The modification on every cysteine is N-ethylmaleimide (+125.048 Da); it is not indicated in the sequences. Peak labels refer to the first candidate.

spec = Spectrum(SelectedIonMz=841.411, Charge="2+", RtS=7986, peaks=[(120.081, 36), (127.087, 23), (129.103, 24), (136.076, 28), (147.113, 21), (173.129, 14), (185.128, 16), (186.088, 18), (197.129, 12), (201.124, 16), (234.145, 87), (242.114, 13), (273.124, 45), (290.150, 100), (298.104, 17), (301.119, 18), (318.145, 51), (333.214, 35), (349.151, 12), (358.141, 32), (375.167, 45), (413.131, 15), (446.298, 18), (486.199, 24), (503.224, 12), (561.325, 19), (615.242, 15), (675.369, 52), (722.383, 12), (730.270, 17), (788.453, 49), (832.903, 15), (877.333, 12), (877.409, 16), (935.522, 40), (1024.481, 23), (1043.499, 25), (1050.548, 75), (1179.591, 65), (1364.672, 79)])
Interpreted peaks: none made
Proposed peptides: unknown

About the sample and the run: The sample is from Drosophila melanogaster. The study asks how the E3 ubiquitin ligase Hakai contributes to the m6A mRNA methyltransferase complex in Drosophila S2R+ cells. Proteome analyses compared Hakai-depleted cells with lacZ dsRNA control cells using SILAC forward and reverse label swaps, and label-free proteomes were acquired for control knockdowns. Conditions of this sample: strain: S2R+; material: cells; silac mix: Hakai knockdown (heavy) vs lacZ control knockdown (light), forward. Digestion protease: trypsin. MS/MS on Q Exactive Plus, fragmentation by HCD.